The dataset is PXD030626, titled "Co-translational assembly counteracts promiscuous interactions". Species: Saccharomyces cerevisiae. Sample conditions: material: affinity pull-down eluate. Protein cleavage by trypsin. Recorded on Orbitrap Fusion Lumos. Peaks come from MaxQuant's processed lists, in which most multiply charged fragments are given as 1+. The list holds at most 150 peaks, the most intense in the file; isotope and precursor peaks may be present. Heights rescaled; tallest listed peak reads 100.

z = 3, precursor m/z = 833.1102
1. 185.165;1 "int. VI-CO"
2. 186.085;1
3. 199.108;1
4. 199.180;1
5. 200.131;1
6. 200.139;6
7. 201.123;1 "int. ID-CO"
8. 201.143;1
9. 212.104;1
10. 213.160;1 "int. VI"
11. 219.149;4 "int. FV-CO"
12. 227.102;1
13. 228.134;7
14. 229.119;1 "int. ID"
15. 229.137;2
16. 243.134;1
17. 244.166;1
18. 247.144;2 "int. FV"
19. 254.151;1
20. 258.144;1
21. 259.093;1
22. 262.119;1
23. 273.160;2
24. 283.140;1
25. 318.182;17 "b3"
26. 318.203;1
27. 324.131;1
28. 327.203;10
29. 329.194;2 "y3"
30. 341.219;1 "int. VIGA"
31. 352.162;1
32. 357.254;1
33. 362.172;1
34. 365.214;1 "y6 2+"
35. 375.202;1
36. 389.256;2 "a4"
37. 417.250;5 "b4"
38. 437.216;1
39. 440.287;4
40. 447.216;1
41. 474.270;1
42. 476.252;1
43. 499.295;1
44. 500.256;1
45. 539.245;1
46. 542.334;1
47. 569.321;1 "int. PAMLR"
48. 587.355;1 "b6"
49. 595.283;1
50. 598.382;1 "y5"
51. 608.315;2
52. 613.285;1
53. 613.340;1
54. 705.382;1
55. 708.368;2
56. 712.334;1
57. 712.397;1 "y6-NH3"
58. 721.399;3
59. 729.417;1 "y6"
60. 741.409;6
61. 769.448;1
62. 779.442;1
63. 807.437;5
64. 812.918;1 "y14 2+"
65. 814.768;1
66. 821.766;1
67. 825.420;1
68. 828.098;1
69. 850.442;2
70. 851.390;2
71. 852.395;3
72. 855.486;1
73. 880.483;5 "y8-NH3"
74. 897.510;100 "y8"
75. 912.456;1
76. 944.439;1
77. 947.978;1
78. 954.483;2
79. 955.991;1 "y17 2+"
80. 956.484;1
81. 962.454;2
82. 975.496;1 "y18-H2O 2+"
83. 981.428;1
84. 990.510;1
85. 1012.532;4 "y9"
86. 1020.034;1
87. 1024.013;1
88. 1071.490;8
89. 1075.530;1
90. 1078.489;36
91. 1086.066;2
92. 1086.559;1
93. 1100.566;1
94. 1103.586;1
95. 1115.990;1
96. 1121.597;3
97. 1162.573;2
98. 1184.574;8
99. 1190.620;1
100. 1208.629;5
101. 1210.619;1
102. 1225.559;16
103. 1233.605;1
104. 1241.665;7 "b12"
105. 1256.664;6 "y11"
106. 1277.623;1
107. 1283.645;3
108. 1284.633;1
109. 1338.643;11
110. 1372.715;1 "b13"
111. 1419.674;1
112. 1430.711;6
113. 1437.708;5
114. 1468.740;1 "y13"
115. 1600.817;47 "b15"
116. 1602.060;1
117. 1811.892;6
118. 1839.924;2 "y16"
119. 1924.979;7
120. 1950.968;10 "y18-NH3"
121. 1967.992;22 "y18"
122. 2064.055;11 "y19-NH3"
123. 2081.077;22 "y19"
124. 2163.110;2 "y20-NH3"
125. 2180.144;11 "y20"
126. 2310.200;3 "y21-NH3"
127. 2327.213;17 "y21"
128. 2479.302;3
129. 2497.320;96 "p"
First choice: GIFVIGATNRPDMIDPAMLRPGR
Probability: 90%
Competing matches: none found
Modified residues: none
Precursor error: -0.2 ppm
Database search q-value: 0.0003
Protein match: Ribosome biogenesis ATPase RIX7 (RIX7, Q07844)
Residues: 669-691
Protein's organism: Saccharomyces cerevisiae
Measured neutral mass: 2496.309 Da